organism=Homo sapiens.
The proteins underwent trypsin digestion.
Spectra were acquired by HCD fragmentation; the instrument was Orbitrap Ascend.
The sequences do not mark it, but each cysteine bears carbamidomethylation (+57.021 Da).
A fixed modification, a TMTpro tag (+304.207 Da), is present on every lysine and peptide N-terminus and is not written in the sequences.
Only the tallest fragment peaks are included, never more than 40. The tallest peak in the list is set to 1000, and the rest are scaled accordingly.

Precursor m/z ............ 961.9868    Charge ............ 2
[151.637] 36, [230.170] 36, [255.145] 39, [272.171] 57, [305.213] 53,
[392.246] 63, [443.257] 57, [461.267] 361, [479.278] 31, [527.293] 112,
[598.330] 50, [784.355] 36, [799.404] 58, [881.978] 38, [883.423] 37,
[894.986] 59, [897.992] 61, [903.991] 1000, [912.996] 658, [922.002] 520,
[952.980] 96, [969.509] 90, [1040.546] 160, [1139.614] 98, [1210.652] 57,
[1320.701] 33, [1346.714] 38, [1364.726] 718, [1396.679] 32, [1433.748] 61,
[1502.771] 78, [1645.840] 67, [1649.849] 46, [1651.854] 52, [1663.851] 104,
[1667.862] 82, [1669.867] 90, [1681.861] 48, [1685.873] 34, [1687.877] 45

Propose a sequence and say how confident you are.
SS(+79.97)PGAVAGLSNAPGTPR (0.99)

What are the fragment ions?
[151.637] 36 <?>, [230.170] 36 <?>, [255.145] 39 <y2-NH3>, [272.171] 57 <y2>, [305.213] 53 <intact tag>,
[392.246] 63 <b1>, [443.257] 57 <?>, [461.267] 361 <b2-H3PO4>, [479.278] 31 <?>, [527.293] 112 <y5>,
[598.330] 50 <y6>, [784.355] 36 <b5>, [799.404] 58 <y8>, [881.978] 38 <?>, [883.423] 37 <b6>,
[894.986] 59 <?>, [897.992] 61 <?>, [903.991] 1000 <?>, [912.996] 658 <parent-H3PO4 2+>, [922.002] 520 <?>,
[952.980] 96 <parent-H2O 2+>, [969.509] 90 <y10>, [1040.546] 160 <y11>, [1139.614] 98 <y12>, [1210.652] 57 <y13>,
[1320.701] 33 <?>, [1346.714] 38 <y15-H2O>, [1364.726] 718 <y15>, [1396.679] 32 <b12>, [1433.748] 61 <y16-H3PO4>,
[1502.771] 78 <?>, [1645.840] 67 <?>, [1649.849] 46 <?>, [1651.854] 52 <?>, [1663.851] 104 <?>,
[1667.862] 82 <?>, [1669.867] 90 <?>, [1681.861] 48 <?>, [1685.873] 34 <?>, [1687.877] 45 <?>